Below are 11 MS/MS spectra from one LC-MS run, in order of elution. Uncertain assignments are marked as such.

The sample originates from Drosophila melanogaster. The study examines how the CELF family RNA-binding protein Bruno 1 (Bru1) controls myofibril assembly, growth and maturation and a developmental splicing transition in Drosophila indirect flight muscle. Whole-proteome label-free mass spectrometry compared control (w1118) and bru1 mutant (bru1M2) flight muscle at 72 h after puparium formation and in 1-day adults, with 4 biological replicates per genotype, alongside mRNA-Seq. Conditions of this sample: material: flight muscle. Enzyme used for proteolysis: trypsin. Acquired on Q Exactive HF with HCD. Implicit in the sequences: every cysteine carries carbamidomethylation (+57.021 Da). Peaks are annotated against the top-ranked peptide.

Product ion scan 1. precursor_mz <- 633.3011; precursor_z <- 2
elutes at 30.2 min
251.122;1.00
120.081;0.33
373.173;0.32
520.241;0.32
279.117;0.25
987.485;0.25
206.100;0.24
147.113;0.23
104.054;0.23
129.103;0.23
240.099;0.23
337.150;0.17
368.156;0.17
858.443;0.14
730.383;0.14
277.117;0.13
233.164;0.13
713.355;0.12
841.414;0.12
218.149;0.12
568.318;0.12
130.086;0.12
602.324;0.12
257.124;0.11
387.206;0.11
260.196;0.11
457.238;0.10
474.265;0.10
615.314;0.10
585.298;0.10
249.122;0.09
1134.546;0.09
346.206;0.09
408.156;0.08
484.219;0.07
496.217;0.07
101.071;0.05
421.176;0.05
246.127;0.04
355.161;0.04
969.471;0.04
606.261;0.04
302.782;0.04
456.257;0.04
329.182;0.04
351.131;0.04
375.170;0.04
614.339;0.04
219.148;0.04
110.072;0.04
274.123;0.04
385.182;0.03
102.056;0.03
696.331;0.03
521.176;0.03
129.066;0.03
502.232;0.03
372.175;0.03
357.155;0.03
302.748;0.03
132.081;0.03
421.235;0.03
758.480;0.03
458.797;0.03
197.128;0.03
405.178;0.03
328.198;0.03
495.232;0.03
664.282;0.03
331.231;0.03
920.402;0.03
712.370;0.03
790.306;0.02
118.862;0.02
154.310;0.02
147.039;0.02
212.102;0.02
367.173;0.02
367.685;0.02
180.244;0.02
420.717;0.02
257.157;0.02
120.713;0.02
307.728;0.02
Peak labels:
147.113,y1
218.149,y2
346.206,y3
474.265,y4
602.324,y5
730.383,y6
858.443,y7
987.485,y8
1134.546,y9
279.117,b2
408.156,b3
664.282,b5
920.402,b7
129.103,y1-H2O
130.086,y1-NH3
328.198,y3-H2O
329.182,y3-NH3
456.257,y4-H2O
457.238,y4-NH3
585.298,y5-NH3
713.355,y6-NH3
841.414,y7-NH3
969.471,y8-H2O
251.122,a2
249.122,FE-CO internal
257.124,QQ internal
277.117,FE internal
385.182,QQQ internal
405.178,FEQ internal
101.071,immonium Q
102.056,immonium E
104.054,immonium M
120.081,immonium F
Possible identities: {"MFEQQQQQAK": "90%"}
Precursor error: +0.5 ppm | Intensity explained: 58% | Cleavages seen: 9 of 9

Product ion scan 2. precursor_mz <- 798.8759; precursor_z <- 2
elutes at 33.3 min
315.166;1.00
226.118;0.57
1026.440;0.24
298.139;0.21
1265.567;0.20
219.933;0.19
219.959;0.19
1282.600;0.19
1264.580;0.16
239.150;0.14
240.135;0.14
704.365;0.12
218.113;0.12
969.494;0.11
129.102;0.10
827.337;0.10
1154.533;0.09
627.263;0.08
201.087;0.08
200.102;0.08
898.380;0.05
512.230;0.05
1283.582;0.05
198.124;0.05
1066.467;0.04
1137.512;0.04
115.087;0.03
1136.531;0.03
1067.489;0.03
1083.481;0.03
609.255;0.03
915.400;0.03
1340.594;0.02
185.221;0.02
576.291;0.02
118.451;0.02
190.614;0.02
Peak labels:
218.113,y2
315.166,y3
1340.594,y13
1154.533,b11
1282.600,b12
200.102,y2-H2O
201.087,y2-NH3
298.139,y3-NH3
239.150,b2-H2O
240.135,b2-NH3
1066.467,b10-NH3
1136.531,b11-H2O
1137.512,b11-NH3
1264.580,b12-H2O
1265.567,b12-NH3
198.124,QP-CO internal
226.118,QP internal
627.263,PPTTDD internal
Possible identities: {"QKPPTTDDAEAQPQA": "90%"}
Precursor error: -3.4 ppm | Intensity explained: 69% | Cleavages seen: 4 of 14 | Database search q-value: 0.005

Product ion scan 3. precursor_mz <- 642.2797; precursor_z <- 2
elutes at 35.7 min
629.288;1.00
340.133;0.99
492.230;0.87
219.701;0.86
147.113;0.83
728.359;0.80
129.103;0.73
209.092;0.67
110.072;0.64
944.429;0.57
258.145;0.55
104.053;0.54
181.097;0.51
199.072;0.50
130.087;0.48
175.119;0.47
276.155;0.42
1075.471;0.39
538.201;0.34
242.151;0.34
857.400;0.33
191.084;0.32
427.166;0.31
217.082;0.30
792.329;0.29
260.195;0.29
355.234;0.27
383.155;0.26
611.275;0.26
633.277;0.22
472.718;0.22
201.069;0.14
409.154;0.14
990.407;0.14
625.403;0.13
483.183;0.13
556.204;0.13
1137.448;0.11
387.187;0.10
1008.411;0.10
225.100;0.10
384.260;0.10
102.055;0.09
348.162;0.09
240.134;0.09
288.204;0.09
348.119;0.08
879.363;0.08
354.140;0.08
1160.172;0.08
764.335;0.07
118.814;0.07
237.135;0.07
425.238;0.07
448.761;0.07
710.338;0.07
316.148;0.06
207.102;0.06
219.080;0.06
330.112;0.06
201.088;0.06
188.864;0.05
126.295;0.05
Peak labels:
147.113,y1
276.155,y2
492.230,y4
629.288,y5
728.359,y6
857.400,y7
944.429,y8
472.718,y8²⁺
1075.471,y9
209.092,b2
340.133,b3
427.166,b4
556.204,b5
792.329,b7
879.363,b8
1008.411,b9
1137.448,b10
129.103,y1-H2O
130.087,y1-NH3
258.145,y2-H2O
387.187,y3-H2O
611.275,y5-H2O
710.338,y6-H2O
191.084,b2-H2O
409.154,b4-H2O
538.201,b5-H2O
990.407,b9-H2O
181.097,a2
764.335,a7
633.277,parent-H2O²⁺
199.072,SE-H2O internal
201.069,MS-H2O internal
217.082,SE internal
219.080,MS internal
237.135,VH internal
316.148,SEV internal
330.112,MSE-H2O internal
348.119,MSE internal
354.140,HSE internal
483.183,HSEE internal
102.055,immonium E
104.053,immonium M
110.072,immonium H
Possible identities: {"[Gln->pyro-Glu]-QPMSEVHSEEK": "99%"}
Precursor error: -4.0 ppm | Intensity explained: 80% | Cleavages seen: 9 of 10 | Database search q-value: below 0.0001

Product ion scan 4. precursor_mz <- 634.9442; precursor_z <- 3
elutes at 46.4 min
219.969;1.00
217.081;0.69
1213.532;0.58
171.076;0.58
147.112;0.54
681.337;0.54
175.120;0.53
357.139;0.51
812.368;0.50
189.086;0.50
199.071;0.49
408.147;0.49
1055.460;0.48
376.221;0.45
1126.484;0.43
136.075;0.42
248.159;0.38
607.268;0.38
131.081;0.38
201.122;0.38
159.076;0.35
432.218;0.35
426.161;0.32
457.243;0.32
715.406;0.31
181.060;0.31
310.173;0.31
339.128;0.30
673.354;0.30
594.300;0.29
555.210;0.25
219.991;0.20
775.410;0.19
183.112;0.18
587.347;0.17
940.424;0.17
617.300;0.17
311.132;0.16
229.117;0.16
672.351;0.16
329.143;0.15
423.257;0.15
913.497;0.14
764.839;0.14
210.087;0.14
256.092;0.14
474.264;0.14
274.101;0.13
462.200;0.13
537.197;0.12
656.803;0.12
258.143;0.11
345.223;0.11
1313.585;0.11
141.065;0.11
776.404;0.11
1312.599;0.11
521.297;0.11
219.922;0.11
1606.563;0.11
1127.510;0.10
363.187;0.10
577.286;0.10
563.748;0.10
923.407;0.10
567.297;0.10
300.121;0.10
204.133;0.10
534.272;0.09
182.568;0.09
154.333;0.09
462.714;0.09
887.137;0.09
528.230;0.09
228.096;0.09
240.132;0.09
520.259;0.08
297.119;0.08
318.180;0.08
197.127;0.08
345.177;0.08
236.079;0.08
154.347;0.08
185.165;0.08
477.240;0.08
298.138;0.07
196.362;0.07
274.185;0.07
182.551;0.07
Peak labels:
147.112,y1
310.173,y2
457.243,y3
594.300,y4
681.337,y5
812.368,y6
940.424,y7
1055.460,y8
528.230,y8²⁺
1126.484,y9
563.748,y9²⁺
1213.532,y10
607.268,y10²⁺
1312.599,y11
656.803,y11²⁺
764.839,y13²⁺
217.081,b2
274.101,b3
577.286,y4-NH3
923.407,y7-NH3
462.200,y7-NH3²⁺
199.071,b2-H2O
256.092,b3-H2O
357.139,b4-H2O
189.086,a2
131.081,GT-CO internal
141.065,GT-H2O internal
159.076,GT internal
201.122,EV-CO internal
229.117,EV internal
240.132,VSA-H2O internal
258.143,VSA internal
136.075,immonium Y
Possible identities: {"ESGTSEVSADQMSHFYK": "99%"}
Precursor error: +0.3 ppm | Intensity explained: 49% | Cleavages seen: 14 of 16 | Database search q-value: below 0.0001

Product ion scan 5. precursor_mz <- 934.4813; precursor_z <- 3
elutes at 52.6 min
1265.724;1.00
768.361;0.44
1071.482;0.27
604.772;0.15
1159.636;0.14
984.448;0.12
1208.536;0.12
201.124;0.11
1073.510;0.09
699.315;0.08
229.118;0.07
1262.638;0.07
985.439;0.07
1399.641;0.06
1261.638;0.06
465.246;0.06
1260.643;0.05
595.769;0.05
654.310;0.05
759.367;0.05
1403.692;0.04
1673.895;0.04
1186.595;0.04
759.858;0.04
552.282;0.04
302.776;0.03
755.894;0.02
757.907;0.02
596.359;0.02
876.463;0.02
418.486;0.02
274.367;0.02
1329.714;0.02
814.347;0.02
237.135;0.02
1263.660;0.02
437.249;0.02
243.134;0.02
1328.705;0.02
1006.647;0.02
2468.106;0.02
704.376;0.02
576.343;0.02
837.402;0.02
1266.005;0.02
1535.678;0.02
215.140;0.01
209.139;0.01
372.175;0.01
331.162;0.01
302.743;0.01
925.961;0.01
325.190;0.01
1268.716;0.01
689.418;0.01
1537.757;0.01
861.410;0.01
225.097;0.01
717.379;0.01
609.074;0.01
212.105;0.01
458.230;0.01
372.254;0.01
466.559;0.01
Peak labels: -
Possible identities: none found

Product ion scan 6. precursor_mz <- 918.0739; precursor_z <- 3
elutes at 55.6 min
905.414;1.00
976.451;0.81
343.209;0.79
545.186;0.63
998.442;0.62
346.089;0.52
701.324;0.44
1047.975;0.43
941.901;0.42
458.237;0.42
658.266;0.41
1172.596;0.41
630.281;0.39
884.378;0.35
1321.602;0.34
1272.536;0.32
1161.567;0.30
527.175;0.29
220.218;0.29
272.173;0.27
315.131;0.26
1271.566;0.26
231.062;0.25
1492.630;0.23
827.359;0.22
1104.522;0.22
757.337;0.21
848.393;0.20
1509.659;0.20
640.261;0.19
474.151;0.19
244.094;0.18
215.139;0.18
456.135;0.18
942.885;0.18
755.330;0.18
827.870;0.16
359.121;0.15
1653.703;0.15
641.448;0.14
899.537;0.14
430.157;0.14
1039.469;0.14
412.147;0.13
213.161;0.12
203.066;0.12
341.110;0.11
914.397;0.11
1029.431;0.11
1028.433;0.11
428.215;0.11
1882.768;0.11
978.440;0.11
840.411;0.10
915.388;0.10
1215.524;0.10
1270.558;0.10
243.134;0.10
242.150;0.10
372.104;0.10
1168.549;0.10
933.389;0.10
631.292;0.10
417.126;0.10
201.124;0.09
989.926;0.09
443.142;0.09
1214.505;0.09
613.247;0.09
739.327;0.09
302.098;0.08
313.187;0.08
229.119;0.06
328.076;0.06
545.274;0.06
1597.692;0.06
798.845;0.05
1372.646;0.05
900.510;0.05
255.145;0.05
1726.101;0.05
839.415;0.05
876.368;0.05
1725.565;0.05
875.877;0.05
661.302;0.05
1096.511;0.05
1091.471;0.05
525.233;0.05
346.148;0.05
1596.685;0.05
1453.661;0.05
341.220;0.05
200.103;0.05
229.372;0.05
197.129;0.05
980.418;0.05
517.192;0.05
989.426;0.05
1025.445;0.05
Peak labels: -
Possible identities: unidentified

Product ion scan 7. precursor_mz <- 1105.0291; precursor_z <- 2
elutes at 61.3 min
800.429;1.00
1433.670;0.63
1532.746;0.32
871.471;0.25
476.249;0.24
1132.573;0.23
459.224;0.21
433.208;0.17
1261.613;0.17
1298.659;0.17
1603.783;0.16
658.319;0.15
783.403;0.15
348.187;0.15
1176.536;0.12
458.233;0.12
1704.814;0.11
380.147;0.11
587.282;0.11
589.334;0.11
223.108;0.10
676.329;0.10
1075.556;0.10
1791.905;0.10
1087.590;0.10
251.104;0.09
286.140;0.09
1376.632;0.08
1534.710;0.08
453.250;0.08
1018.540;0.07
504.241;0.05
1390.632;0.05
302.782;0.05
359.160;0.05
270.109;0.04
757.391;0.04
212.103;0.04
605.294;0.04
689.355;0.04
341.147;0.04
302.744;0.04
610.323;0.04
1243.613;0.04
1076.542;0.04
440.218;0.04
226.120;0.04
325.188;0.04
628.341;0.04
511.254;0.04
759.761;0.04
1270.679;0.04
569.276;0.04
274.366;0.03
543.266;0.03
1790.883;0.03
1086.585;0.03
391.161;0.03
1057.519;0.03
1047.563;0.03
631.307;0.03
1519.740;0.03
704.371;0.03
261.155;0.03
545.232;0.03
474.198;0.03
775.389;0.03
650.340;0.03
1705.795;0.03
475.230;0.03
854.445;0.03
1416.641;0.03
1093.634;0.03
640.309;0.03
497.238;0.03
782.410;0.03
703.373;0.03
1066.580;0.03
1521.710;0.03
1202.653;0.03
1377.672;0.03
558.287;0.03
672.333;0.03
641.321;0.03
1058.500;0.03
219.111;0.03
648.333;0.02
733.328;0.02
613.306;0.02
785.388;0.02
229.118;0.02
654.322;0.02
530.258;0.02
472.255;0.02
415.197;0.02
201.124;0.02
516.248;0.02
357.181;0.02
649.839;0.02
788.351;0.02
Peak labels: -
Possible identities: no reliable match
Seems to contain ions of: FGLDATAVGDEGGFAPNIQSNK, charge 2, m/z 1104.54; its peaks: y2 261.155, y3 348.187, b4 433.208, y4 476.249, y5 589.334, b6 605.294, b7 676.329, y6 703.373, y7 800.429, y10 1075.556, y11 1132.573, y12 1261.613, y14 1433.670, y17 1704.814

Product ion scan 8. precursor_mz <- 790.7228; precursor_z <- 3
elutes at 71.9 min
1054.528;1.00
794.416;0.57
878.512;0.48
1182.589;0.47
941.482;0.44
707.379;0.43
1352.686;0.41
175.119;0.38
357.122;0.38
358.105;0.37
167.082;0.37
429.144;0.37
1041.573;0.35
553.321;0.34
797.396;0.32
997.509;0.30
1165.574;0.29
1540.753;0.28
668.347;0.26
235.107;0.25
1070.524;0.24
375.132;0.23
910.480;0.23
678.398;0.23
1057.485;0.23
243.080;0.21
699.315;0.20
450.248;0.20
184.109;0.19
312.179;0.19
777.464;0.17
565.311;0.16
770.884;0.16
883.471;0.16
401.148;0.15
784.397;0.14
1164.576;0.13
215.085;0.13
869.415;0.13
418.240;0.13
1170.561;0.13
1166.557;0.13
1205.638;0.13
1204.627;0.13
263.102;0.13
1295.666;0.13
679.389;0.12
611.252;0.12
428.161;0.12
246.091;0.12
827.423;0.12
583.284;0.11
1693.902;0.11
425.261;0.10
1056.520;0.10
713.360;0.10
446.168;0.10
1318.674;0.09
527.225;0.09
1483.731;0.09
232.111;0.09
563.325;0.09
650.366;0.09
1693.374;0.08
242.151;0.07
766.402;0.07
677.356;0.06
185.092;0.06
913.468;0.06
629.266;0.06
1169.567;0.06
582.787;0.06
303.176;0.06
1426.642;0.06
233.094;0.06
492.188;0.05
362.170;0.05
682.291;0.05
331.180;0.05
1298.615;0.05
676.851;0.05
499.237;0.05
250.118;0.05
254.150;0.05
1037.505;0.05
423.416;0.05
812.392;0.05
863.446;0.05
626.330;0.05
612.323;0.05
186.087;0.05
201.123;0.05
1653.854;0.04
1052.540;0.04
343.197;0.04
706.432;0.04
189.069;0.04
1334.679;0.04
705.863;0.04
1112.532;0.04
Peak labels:
175.119,y1
312.179,y2
425.261,y3
553.321,y4
668.347,y5
797.396,y6
910.480,y7
997.509,y8
1054.528,y9
1182.589,y10
1295.666,y11
1352.686,y12
676.851,y12²⁺
1483.731,y13
1540.753,y14
770.884,y14²⁺
1653.854,y15
827.423,y15²⁺
913.468,y17²⁺
375.132,b3
446.168,b4
1037.505,y9-NH3
1164.576,y10-H2O
1165.574,y10-NH3
582.787,y10-H2O²⁺
583.284,y10-NH3²⁺
1334.679,y12-H2O
1112.532,y21-H2O²⁺
243.080,b2-NH3
357.122,b3-H2O
358.105,b3-NH3
428.161,b4-H2O
429.144,b4-NH3
527.225,b5-H2O
629.266,b6-NH3
699.315,b7-H2O
812.392,b8-H2O
869.415,b9-H2O
1057.485,b11-H2O
1170.561,b12-H2O
1298.615,b13-H2O
232.111,a2
186.087,QG internal
189.069,GM internal
201.123,VT internal
242.151,LQ internal
246.091,GMG internal
343.197,AVTA internal
677.356,y12²⁺ isotope
Possible identities: {"QMDAVTAIGMGLQGSLEDQLHR": "99%"}
Precursor error: -0.1 ppm | Intensity explained: 55% | Cleavages seen: 18 of 21 | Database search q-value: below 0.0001

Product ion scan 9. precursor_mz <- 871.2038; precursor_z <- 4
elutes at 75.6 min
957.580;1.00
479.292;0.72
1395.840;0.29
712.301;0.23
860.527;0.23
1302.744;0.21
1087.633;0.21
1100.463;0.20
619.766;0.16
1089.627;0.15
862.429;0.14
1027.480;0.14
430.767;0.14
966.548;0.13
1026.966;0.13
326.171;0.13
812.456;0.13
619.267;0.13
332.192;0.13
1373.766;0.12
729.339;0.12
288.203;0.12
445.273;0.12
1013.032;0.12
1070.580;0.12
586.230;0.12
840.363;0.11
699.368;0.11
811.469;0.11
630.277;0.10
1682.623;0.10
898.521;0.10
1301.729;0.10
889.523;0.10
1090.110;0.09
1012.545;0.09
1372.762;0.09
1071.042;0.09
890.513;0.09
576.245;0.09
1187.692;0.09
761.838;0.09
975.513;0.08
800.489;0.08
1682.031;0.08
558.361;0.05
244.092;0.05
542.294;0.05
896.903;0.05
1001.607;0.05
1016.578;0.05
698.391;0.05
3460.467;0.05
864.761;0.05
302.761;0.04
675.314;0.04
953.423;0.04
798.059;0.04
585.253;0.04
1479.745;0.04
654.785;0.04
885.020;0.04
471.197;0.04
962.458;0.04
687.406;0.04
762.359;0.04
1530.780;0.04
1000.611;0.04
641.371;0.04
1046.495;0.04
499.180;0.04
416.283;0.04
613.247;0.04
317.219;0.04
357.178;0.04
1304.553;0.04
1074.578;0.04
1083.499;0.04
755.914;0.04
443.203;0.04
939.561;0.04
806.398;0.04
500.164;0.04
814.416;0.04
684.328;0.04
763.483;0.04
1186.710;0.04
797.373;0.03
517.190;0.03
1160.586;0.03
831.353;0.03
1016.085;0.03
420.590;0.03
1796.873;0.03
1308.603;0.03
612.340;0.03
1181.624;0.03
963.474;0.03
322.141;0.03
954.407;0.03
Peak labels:
317.219,y3
416.283,y4
763.483,y7
860.527,y8
430.767,y8²⁺
957.580,y9
479.292,y9²⁺
1395.840,y13
885.020,y17²⁺
966.548,y18²⁺
1016.085,y19²⁺
1089.627,y20²⁺
517.190,b5
630.277,b6
729.339,b7
939.561,y9-H2O
641.371,y12-NH3²⁺
499.180,b5-H2O
500.164,b5-NH3
613.247,b6-NH3
712.301,b7-NH3
1083.499,b20-H2O²⁺
326.171,PEV internal
357.178,NEI internal
1016.578,y19²⁺ isotope
Possible identities: {"GSENEIVSTCNLFVYSTGKPEVIPPTFVVGIK": "90%"}
Precursor error: +0.3 ppm | Intensity explained: 40% | Cleavages seen: 13 of 31 | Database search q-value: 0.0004
Probably mixed in: AFDHDGAGSIEHADVSSILEILGQK, charge 3, m/z 870.43; its peaks: y3 332.192, b4 471.197, y5 558.361, b5 586.230, y6 687.406, y7 800.489, y9 1000.611, y10 1087.633, b11 1100.463, y11 1186.710, y12 1301.729

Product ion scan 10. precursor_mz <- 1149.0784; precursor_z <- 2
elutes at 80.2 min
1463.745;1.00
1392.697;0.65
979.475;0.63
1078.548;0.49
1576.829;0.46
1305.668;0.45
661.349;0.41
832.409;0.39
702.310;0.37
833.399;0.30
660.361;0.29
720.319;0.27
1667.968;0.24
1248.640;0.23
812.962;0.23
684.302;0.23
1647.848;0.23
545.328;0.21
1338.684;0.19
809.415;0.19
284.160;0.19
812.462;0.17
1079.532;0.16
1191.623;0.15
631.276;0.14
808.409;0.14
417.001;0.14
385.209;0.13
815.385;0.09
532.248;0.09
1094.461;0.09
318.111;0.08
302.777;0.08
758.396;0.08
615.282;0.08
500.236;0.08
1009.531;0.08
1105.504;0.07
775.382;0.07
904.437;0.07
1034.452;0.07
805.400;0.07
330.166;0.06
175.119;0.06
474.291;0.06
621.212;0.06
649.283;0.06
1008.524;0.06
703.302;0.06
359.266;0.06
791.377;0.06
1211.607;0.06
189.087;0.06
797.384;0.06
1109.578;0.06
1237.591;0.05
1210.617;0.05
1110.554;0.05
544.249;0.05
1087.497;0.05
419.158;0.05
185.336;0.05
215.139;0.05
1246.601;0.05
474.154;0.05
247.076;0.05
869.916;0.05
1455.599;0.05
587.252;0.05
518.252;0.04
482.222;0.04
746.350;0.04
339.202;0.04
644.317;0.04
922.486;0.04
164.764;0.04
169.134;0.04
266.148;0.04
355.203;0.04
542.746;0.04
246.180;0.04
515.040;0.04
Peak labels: -
Possible identities: no confident match
Seems to contain ions of: STLTDMAIASGGIVFGDDADLVK, charge 2, m/z 1148.57; its peaks: b2 189.087, y2 246.180, y3 359.266, y4 474.291, y5 545.328, b6 649.283, y6 660.361, b7 720.319, y7 775.382, y8 832.409, y9 979.475, y10 1078.548, y11 1191.623, y12 1248.640, y13 1305.668, y14 1392.697, y15 1463.745, y16 1576.829

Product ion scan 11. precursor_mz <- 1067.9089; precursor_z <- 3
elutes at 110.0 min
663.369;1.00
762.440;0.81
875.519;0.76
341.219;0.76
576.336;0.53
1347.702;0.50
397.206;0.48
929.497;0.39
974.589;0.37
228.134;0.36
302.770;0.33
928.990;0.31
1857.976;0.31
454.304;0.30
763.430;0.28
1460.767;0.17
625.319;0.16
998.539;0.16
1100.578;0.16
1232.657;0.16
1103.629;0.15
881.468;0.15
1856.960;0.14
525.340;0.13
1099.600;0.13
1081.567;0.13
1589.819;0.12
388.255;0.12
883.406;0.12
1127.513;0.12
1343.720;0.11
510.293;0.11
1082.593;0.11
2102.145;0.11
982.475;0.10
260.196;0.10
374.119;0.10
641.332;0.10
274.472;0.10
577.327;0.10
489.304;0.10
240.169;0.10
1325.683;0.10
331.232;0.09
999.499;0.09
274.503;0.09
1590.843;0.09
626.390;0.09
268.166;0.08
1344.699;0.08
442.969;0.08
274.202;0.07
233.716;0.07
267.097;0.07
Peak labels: -
Possible identities: none found
Seems to contain ions of: NILIATGSEVTPFPGIEIDEEVIVSSTGALK, charge 3, m/z 1067.24; its peaks: b2 228.134, y2 260.196, y3 331.232, b3 341.219, y4 388.255, b4 454.304, y5 489.304, b5 525.340, y6 576.336, b6 626.390, y7 663.369, y8 762.440, y9 875.519, y10 974.589, b11 1099.600, y11 1103.629, b13 1343.720, y13 1347.702, y15 1589.819